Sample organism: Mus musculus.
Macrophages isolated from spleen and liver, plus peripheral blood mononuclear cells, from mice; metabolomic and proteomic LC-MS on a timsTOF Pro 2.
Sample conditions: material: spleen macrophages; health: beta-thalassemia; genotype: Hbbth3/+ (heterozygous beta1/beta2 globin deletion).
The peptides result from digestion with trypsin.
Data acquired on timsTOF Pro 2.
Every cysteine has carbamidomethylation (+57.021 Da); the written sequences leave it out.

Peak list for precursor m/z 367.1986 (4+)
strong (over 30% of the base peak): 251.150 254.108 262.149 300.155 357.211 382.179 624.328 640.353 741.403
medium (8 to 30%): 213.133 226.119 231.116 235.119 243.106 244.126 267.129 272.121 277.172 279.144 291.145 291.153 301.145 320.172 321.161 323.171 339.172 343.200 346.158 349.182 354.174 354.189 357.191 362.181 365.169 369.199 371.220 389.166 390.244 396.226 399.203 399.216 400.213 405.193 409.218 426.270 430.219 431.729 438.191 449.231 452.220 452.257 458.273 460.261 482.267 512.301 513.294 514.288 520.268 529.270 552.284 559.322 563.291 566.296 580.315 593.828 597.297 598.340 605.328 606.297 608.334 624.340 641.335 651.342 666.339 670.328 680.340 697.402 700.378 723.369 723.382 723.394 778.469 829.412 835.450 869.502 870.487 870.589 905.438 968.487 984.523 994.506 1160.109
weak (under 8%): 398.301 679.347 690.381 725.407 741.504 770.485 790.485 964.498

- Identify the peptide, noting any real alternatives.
  PSSLPDKTQLHSR
Match confidence: 0.99
Lower-ranked matches: none in contention

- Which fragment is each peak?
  {"y2+": 262.149, "y3+": 399.216, "y4+": 512.301, "y5+": 640.353, "y6+": 741.403, "y7+": 869.502, "y8+": 984.523, "b3+": 272.121, "b5+": 482.267, "b6+": 597.297, "y3-NH3+": 382.179, "y6-H2O+": 723.394, "b7-H2O++": 354.189, "b11-H2O++": 593.828, "a3+": 244.126, "internal TQL": 343.200}

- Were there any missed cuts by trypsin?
  The chain stayed uncut after K7, which makes 1.

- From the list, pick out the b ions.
  b3, b5 and b6.